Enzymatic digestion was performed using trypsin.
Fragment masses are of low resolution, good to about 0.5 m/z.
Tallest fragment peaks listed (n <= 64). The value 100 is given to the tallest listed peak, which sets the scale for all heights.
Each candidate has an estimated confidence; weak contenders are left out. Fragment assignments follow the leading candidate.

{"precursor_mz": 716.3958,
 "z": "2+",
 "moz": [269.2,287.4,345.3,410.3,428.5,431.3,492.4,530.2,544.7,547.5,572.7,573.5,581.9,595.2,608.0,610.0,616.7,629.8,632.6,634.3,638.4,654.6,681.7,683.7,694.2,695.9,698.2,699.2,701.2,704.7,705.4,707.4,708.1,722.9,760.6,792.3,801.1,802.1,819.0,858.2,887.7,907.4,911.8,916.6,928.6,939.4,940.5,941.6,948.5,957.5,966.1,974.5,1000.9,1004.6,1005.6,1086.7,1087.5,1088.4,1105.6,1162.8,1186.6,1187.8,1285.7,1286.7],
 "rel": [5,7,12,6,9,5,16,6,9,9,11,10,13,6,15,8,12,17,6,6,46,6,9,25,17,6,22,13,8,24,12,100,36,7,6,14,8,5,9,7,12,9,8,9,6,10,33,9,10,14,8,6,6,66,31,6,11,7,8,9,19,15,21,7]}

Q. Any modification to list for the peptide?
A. No.

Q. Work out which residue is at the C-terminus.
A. The residue is lysine (K).

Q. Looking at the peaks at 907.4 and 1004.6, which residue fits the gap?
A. Gap: 97.2 | Match: proline (P) | Residue mass: 97.1

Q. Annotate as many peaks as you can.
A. y3 345.3, y4 492.4, y8 907.4, y9 1004.6, y10 1105.6, y11 1162.8, y11²⁺ 581.9, y12²⁺ 638.4, b10 940.5, b11 1087.5, b12 1186.6, b13 1285.7, b5-H2O 410.3, parent-H2O²⁺ 707.4, b10 isotope 941.6, y9 isotope 1005.6, b11 isotope 1088.4, b12 isotope 1187.8, b13 isotope 1286.7

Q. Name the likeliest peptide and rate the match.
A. GVIGTPDKGDFVVK
Reliability: confident, 99%

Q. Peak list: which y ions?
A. y3, y4, y8, y9, y10, y11 and y12.